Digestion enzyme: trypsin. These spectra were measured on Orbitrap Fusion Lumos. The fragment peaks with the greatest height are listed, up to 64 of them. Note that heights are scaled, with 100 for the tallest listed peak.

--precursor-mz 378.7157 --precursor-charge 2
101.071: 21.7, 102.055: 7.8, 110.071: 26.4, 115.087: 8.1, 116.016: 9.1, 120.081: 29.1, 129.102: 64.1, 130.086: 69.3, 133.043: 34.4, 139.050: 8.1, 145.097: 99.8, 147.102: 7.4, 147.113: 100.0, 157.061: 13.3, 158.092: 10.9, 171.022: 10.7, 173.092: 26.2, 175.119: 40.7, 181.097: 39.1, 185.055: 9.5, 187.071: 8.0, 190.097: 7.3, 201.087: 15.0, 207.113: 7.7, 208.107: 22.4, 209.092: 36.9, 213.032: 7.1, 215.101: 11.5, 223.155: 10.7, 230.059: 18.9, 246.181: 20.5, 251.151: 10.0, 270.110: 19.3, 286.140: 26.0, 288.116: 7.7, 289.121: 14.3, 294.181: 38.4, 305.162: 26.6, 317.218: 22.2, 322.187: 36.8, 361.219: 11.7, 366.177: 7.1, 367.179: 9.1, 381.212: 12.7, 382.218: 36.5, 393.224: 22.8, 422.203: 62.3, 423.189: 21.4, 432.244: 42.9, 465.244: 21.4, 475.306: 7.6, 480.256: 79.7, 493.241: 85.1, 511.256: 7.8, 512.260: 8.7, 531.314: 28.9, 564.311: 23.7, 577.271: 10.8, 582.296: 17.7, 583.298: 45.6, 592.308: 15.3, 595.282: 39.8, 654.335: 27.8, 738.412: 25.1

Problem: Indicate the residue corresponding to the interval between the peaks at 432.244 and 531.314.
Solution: The separation is 99.070, consistent with valine (V) at residue mass 99.068.

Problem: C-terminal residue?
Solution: K, that is, lysine.

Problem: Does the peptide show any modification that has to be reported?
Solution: No modifications to list.

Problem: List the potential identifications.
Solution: QPVDAVK - very strong

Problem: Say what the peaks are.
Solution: 147.113 is y1 +K, 246.181 is y2 +V, 317.218 is y3 +A, 432.244 is y4 +D, 531.314 is y5 +V, 511.256 is b5, 129.102 is y1-H2O, 130.086 is y1-NH3, 208.107 is b2-H2O, 209.092 is b2-NH3, 422.203 is b4-H2O, 423.189 is b4-NH3, 493.241 is b5-H2O, 592.308 is b6-H2O, 101.071 is a1, 286.140 is internal VDA

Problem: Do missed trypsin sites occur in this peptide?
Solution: Zero.